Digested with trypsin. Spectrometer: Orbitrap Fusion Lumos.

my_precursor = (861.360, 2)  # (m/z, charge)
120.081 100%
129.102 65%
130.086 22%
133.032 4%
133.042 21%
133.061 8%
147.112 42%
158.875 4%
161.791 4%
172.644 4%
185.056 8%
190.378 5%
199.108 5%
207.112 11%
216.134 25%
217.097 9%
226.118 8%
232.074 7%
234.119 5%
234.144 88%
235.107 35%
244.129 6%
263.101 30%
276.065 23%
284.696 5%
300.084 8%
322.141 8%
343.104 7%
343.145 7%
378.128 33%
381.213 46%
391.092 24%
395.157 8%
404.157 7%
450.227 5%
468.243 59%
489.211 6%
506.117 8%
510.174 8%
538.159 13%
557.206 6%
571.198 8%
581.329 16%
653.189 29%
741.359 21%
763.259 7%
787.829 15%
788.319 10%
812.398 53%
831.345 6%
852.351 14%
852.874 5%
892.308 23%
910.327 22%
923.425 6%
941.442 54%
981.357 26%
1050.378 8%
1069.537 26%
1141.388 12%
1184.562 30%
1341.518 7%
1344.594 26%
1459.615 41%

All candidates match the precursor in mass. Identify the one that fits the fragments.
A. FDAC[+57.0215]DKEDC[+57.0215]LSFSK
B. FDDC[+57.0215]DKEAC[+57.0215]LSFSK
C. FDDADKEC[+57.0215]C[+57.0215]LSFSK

B fits best.

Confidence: 99%
Fragment annotation: [(147.11, "y1"), (234.14, "y2"), (381.21, "y3"), (468.24, "y4"), (581.33, "y5"), (741.36, "y6"), (812.40, "y7"), (941.44, "y8"), (1069.54, "y9"), (1184.56, "y10"), (1344.59, "y11"), (1459.62, "y12"), (787.83, "y13²⁺"), (263.10, "b2"), (378.13, "b3"), (538.16, "b4"), (653.19, "b5"), (910.33, "b7"), (981.36, "b8"), (1141.39, "b9"), (571.20, "b9²⁺"), (1341.52, "b11"), (788.32, "b13²⁺"), (129.10, "y1-H2O"), (130.09, "y1-NH3"), (216.13, "y2-H2O"), (450.23, "y4-H2O"), (923.43, "y8-H2O"), (763.26, "b6-H2O"), (892.31, "b7-H2O"), (235.11, "a2"), (852.35, "p-H2O²⁺"), (232.07, "AC[+57.0215] internal"), (244.13, "DK internal"), (276.07, "DC[+57.0215] internal"), (322.14, "SFS internal"), (391.09, "DDC[+57.0215] internal"), (404.16, "C[+57.0215]DK internal"), (489.21, "KEAC[+57.0215] internal"), (506.12, "DDC[+57.0215]D internal"), (120.08, "F immonium"), (133.04, "C(cam) immonium")]